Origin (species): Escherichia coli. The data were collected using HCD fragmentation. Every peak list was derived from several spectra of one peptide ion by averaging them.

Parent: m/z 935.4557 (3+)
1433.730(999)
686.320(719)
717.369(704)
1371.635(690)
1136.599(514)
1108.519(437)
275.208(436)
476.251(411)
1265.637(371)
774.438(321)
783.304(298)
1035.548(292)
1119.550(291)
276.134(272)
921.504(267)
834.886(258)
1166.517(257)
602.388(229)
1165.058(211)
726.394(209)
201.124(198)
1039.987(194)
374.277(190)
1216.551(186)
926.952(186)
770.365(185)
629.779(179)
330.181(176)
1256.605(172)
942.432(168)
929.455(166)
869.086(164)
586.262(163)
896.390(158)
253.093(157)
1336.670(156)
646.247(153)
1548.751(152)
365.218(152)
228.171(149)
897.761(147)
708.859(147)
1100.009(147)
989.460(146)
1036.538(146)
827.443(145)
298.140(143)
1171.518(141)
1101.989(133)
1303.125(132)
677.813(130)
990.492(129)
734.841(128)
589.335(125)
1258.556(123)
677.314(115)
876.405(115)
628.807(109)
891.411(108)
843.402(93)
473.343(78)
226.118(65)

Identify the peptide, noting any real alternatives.
ISFQIHTYEHDPAETNFGDEVVKK
Estimated confidence: confident, 99%

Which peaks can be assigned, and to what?
1433.73 -> y13; 686.32 -> b11^2+; 717.37 -> y13^2+; 1371.64 -> b11; 1136.60 -> y10; 1108.52 -> y19^2+; 275.21 -> y2; 476.25 -> b4; 1265.64 -> y11; 774.44 -> y7; 1035.55 -> y9; 1119.55 -> b9; 276.13 -> FQ internal; 921.50 -> y8; 834.89 -> b14^2+; 1166.52 -> b20^2+; 602.39 -> y5; 1165.06 -> y20^2+; 726.39 -> b6; 201.12 -> b2; 1039.99 -> y18^2+; 374.28 -> y3; 770.37 -> b13^2+; 330.18 -> b3-H2O; 1256.61 -> b10; 942.43 -> b16^2+; 929.46 -> prec-H2O^3+; 253.09 -> HD internal; 1336.67 -> y12; 1548.75 -> y14; 228.17 -> VK internal; 897.76 -> y23^3+; 708.86 -> y13-NH3^2+; 1100.01 -> y19-NH3^2+; 989.46 -> y17^2+; 1036.54 -> y9 isotope; 827.44 -> b7; 298.14 -> PAE internal; 1101.99 -> b19^2+; 677.81 -> b11-NH3^2+; 734.84 -> b12^2+; 589.34 -> b5; 677.31 -> b11-H2O^2+; 876.41 -> b15-H2O^2+; 628.81 -> b10^2+; 473.34 -> y4